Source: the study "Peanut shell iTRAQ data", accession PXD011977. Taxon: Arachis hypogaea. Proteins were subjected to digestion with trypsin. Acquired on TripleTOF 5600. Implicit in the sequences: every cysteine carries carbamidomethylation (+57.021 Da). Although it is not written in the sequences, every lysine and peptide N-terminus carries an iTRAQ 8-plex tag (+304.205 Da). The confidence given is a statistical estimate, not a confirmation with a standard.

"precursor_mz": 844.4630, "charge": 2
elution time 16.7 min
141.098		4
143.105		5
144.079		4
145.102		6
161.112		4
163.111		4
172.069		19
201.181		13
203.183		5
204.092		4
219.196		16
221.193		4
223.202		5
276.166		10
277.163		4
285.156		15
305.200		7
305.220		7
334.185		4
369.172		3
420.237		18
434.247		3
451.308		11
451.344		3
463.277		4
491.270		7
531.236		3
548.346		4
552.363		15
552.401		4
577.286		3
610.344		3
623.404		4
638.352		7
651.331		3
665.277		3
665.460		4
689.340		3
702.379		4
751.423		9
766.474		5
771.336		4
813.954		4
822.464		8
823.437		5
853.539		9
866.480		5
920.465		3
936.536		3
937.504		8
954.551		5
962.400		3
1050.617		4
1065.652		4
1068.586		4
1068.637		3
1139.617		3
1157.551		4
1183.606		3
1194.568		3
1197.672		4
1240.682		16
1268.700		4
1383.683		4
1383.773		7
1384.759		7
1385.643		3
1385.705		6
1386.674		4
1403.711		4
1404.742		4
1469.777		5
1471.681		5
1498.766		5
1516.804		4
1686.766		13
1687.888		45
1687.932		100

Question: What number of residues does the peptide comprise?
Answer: The peptide has 10 residues.

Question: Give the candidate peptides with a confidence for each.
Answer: DAFLANEATK (99%)

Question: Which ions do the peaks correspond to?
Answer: 420.237 b1, 451.308 y1, 463.277 a2, 491.270 b2, 552.363 y2, 610.344 a3, 623.404 y3, 638.352 b3, 751.423 b4, 822.464 b5, 866.480 y5, 937.504 y6, 1050.617 y7, 1197.672 y8, 1268.700 y9, 1687.932 prec

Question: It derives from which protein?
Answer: Annexin (Ahy_A07g035392, A0A445CDT0), residues 88 to 97 (not unique: other genes encoding it, 5).

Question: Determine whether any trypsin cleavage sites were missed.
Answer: No.

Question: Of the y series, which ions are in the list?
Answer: y1, y2, y3, y5, y6, y7, y8 and y9.